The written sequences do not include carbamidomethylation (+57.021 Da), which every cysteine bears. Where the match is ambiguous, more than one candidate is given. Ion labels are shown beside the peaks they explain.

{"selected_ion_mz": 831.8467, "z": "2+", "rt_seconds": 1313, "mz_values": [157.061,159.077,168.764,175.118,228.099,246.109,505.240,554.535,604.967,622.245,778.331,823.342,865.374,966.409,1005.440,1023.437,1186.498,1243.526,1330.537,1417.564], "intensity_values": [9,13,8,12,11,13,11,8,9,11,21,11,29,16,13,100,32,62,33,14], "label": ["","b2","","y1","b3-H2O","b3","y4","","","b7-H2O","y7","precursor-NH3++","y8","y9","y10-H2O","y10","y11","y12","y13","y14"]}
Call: TGSSSGYGTSGSESQDR (prob. 0.99)
Calculated mass: 1661.6765 Da | Precursor mass error: +1.4 ppm | Explained intensity: 92% | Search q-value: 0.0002 | Protein's organism: Ramazzottius varieornatus

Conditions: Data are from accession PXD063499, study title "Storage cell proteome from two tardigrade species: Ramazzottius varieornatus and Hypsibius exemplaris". Species listed for the study: Ramazzottius varieornatus and Hypsibius exemplaris. Sample details: material: storage cells; treatment: starved 48 h. Proteins were subjected to digestion with trypsin. Peptides were fragmented with HCD and the spectra were recorded on Orbitrap Exploris 480.